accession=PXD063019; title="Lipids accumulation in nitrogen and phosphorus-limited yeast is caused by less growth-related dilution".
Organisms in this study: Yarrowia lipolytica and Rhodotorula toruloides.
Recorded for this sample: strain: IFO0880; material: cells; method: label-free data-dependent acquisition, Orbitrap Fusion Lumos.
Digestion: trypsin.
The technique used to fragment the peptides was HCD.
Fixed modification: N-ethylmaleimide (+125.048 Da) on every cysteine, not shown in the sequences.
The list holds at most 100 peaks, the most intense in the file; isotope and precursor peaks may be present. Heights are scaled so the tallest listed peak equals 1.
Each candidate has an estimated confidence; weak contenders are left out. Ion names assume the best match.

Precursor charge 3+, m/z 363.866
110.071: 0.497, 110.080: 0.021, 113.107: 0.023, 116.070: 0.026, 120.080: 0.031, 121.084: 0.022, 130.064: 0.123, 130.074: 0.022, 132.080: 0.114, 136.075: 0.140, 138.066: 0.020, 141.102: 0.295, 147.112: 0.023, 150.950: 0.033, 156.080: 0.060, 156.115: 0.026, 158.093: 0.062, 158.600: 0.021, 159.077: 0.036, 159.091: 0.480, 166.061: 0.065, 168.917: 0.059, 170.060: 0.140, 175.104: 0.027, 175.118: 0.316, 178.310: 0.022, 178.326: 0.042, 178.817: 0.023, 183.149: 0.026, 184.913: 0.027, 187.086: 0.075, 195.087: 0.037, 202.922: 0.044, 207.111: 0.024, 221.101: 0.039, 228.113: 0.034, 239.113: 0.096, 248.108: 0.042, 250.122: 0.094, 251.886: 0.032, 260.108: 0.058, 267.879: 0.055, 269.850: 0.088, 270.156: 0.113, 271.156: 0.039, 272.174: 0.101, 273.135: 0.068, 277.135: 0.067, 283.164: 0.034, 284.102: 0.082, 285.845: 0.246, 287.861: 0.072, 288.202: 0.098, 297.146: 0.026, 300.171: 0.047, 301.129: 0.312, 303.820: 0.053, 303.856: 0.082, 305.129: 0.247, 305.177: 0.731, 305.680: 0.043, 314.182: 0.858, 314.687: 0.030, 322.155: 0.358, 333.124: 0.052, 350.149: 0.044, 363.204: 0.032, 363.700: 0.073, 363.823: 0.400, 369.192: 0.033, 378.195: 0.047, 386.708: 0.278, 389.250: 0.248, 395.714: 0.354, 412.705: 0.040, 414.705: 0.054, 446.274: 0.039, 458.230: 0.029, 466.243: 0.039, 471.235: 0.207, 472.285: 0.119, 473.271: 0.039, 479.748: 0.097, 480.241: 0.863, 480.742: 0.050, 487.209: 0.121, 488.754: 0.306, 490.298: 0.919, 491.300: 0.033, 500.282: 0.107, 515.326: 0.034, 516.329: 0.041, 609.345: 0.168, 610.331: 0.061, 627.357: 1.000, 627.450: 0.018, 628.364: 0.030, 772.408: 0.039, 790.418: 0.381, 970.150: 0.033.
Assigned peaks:
y1 +R	175.118
y2 +L	288.202
y3 +T	389.250
y4 +T	490.298
y5 +H	627.357
y5 2+	314.182
y6 +Y	790.418
y6 2+	395.714
y7 2+ +W	488.754
b2 +IW	300.171
y1-NH3	158.093
y4-H2O	472.285
y4-NH3	473.271
y5-H2O	609.345
y5-NH3	610.331
y5-H2O 2+	305.177
y6-H2O	772.408
y6-H2O 2+	386.708
y7-H2O 2+	479.748
y7-NH3 2+	480.241
a2	272.174
HT-H2O internal	221.101
HT internal	239.113
YH-CO internal	273.135
YH internal	301.129
WY-CO internal	322.155
WY internal	350.149
WYH internal	487.209
H immonium	110.071
Y immonium	136.075
W immonium	159.091
y5-H2O 2+ isotope	305.680
y5 2+ isotope	314.687
y7-NH3 2+ isotope	480.742
y4 isotope	491.300
y5 isotope	628.364
Possible peptides: {"IWYHTTLR": 0.99}
Mods: none | Chemical formula: C52H76N14O12 | Share of listed intensity explained: 69% | Backbone bonds with an ion: 7 of 7 | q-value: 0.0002 | Residues the ladder does not order: none